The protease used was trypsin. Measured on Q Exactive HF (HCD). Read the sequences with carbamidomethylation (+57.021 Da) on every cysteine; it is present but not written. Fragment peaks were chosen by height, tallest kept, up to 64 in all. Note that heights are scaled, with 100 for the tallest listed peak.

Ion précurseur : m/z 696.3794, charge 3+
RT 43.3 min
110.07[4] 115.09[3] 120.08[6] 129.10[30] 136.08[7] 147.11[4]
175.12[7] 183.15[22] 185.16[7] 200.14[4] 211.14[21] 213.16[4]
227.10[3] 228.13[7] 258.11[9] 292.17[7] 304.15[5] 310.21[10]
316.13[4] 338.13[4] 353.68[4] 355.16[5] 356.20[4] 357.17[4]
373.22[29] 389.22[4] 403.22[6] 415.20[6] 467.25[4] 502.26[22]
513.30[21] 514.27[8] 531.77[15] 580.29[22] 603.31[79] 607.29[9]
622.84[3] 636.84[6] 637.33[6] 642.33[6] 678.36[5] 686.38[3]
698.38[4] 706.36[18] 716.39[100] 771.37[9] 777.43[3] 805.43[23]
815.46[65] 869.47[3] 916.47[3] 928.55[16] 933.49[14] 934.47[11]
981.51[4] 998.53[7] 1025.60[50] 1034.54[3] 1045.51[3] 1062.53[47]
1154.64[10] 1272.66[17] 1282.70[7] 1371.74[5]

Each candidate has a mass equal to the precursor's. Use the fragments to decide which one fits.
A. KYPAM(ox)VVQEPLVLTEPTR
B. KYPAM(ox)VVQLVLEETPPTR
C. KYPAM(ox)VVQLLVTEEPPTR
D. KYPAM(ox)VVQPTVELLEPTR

Answer: A

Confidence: secure
Fragment annotation: 136.08 immonium Y, 175.12 y1, 183.15 PL-28 internal, 185.16 LV-28 internal, 200.14 VQ-28 internal, 211.14 PL internal, 213.16 LV internal, 227.10 EP internal, 228.13 VQ internal, 258.11 QE internal, 292.17 b2, 304.15 b5^2, 310.21 PLV internal, 316.13 PAM(ox) internal, 353.68 b6^2, 355.16 QEP internal, 356.20 y3-17, 357.17 VQE internal, 373.22 y3, 389.22 b3, 403.22 b7^2, 415.20 PAM(ox)V internal, 467.25 b8^2, 502.26 y4, 513.30 y9^2, 514.27 PAM(ox)VV internal, 531.77 b9^2, 580.29 b10^2, 603.31 y5, 607.29 b5, 636.84 b11^2, 678.36 a6, 686.38 b12^2, 698.38 y6-18, 706.36 b6, 716.39 y6, 805.43 b7, 815.46 y7, 916.47 b8-17, 928.55 y8, 933.49 b8, 998.53 b9-64, 1025.60 y9, 1034.54 a9, 1045.51 b9-17, 1062.53 b9, 1154.64 y10, 1272.66 b11, 1282.70 y11, 1371.74 b12